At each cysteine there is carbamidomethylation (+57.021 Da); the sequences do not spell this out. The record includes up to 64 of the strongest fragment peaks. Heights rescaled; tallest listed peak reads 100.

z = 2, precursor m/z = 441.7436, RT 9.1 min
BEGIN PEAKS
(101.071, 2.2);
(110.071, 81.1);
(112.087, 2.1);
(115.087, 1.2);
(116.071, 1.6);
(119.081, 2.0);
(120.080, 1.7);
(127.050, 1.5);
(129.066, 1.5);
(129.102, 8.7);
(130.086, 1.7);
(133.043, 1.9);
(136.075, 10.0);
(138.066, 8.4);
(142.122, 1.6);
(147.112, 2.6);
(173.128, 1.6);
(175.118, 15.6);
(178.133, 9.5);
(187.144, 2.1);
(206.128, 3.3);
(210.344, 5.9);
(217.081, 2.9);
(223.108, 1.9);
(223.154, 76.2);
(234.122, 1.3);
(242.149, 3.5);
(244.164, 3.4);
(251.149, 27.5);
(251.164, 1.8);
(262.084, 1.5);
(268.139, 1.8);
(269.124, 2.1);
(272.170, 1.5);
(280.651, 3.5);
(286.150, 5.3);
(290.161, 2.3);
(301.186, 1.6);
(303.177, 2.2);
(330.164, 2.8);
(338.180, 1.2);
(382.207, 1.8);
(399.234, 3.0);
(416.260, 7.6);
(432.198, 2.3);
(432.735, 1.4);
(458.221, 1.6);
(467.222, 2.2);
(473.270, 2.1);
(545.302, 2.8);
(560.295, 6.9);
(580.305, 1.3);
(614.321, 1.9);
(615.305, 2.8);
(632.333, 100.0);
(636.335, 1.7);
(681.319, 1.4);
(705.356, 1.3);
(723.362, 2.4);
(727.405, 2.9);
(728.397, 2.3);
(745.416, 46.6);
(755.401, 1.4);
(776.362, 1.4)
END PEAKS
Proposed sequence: HISELQR, probability 99%
Modified residues: none; Elemental formula: C37H63N13O12; Monoisotopic mass: 881.4719 Da; Intensity explained: 78%; Cleavages seen: 6 of 6; Source protein: Uncharacterized protein LOC116300680 isoform X1 (LOC116300680, A0A6P8IFD1); Location: 4655-4661
Assignments: 175.118 -> y1 +R, 303.177 -> y2 +Q, 416.260 -> y3 +L, 545.302 -> y4 +E, 632.333 -> y5 +S, 745.416 -> y6 +I, 251.149 -> b2 +HI, 338.180 -> b3 +S, 467.222 -> b4 +E, 580.305 -> b5 +L, 286.150 -> y2-NH3, 399.234 -> y3-NH3, 614.321 -> y5-H2O, 615.305 -> y5-NH3, 727.405 -> y6-H2O, 728.397 -> y6-NH3, 223.154 -> a2, 432.735 -> p-H2O++, 217.081 -> int SE, 242.149 -> int LQ, 330.164 -> int ISE, 458.221 -> int SELQ, 101.071 -> imm(Q), 110.071 -> imm(H), 112.087 -> imm(R-NH3)

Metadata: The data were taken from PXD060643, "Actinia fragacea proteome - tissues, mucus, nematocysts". Sample organism: Actinia fragacea. Proteolysis was carried out with trypsin. Data acquired on Q Exactive HF.